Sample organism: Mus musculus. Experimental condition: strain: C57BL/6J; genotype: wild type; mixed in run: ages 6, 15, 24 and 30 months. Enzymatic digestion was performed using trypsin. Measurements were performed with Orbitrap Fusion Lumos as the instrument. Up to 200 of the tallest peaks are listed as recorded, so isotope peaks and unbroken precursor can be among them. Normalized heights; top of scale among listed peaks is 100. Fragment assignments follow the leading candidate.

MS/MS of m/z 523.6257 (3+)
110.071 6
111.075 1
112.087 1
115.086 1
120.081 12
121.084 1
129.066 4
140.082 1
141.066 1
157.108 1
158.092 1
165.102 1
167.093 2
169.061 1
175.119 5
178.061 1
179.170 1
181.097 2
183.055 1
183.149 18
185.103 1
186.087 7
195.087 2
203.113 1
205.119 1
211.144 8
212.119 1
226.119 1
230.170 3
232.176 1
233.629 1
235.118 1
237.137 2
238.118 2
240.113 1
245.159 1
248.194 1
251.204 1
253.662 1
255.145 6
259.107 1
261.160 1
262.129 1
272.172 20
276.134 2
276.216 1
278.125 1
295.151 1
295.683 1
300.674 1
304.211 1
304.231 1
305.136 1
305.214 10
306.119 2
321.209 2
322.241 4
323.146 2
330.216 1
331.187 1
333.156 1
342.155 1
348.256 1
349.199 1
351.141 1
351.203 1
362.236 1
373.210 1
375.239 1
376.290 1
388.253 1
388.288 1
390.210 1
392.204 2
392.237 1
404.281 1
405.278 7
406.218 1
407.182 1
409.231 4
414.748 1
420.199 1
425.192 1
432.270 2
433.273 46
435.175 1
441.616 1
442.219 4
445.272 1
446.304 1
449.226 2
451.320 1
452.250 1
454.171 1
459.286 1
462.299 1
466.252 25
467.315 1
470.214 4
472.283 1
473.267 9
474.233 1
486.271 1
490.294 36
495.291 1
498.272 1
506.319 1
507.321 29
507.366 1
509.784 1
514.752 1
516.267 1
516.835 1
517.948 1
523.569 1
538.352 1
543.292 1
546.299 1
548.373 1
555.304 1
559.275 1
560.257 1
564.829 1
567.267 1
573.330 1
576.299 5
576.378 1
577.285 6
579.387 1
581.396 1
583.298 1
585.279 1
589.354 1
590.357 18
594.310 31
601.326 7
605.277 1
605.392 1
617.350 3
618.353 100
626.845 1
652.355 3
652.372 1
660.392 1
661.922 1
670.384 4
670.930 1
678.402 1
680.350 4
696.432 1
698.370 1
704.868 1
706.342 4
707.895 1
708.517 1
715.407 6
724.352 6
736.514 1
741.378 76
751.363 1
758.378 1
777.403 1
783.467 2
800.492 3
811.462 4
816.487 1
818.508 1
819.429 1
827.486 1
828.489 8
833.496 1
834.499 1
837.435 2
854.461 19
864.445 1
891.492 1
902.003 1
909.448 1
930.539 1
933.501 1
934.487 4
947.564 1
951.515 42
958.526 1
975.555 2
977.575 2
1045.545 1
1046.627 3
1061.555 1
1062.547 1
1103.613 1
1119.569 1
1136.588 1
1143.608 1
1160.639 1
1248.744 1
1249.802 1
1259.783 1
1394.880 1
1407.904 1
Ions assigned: 175.119 -> y1; 272.172 -> y2; 409.231 -> y3; 205.119 -> y3++; 466.252 -> y4; 233.629 -> y4++; 594.310 -> y5; 741.378 -> y6; 854.461 -> y7; 951.515 -> y8; 1136.588 -> y10; 433.273 -> b1; 490.294 -> b2; 618.353 -> b3; 715.407 -> b4; 828.489 -> b5; 975.555 -> b6; 1103.613 -> b7; 1160.639 -> b8; 157.108 -> y1-H2O; 158.092 -> y1-NH3; 255.145 -> y2-NH3; 392.204 -> y3-NH3; 449.226 -> y4-NH3; 577.285 -> y5-NH3; 724.352 -> y6-NH3; 837.435 -> y7-NH3; 934.487 -> y8-NH3; 1119.569 -> y10-NH3; 472.283 -> b2-H2O; 473.267 -> b2-NH3; 601.326 -> b3-NH3; 811.462 -> b5-NH3; 958.526 -> b6-NH3; 1143.608 -> b8-NH3; 405.278 -> a1; 462.299 -> a2; 590.357 -> a3; 800.492 -> a5; 947.564 -> a6; 517.948 -> p-NH3+++; 167.093 -> internal GH-CO; 183.149 -> internal PL-CO; 186.087 -> internal GQ; 195.087 -> internal GH; 211.144 -> internal PL; 226.119 -> internal QP; 235.118 -> internal HP; 261.160 -> internal LF; 276.134 -> internal FQ; 323.146 -> internal QGH; 333.156 -> internal FQG; 420.199 -> internal QGHP; 470.214 -> internal FQGH; 486.271 -> internal QPLF; 543.292 -> internal PLFQG; 680.350 -> internal PLFQGH; 110.071 -> Imm-H; 112.087 -> Imm-R-NH3; 120.081 -> Imm-F; 305.214 -> whole tag; 111.075 -> Imm-H iso1; 121.084 -> Imm-F iso1
Best hit: (tmtpro)-QGQPLFQGHPR - 0.99
Modifications: a TMTpro tag on the N-terminus
Formula: C64[13C]7H110N20[15N]2O18
Theoretical neutral mass: 1567.8544 Da
Explained intensity: 80%
Backbone bonds with an ion: 10 of 10
From protein: Collagen alpha-5(VI) chain (Col6a5, A6H584)
Position in protein: 1238-1248
Order taken from the database: none